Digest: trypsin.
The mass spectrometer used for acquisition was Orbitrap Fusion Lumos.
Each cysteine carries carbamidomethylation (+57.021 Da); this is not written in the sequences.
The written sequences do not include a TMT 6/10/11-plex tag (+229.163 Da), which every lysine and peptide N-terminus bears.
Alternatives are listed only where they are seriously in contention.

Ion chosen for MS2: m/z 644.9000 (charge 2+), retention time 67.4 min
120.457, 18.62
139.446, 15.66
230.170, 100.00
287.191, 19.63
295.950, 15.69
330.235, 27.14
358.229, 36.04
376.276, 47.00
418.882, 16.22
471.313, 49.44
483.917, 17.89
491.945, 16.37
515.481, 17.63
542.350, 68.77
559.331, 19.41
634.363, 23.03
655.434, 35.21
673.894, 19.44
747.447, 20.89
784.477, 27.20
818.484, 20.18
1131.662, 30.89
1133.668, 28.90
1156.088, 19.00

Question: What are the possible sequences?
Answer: GALALEEK
Certainty: 99%

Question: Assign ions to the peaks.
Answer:
230.17	whole tag
542.35	b4+
471.31	b3+
376.28	y1+
358.23	b2+
655.43	b5+
784.48	b6+
330.24	a2+
634.36	y3+
747.45	y4+
818.48	y5+
287.19	b1+

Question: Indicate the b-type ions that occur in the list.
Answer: b1, b2, b3, b4, b5 and b6.

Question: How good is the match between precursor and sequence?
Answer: Error +3.9 ppm vs. calculated m/z 644.8975.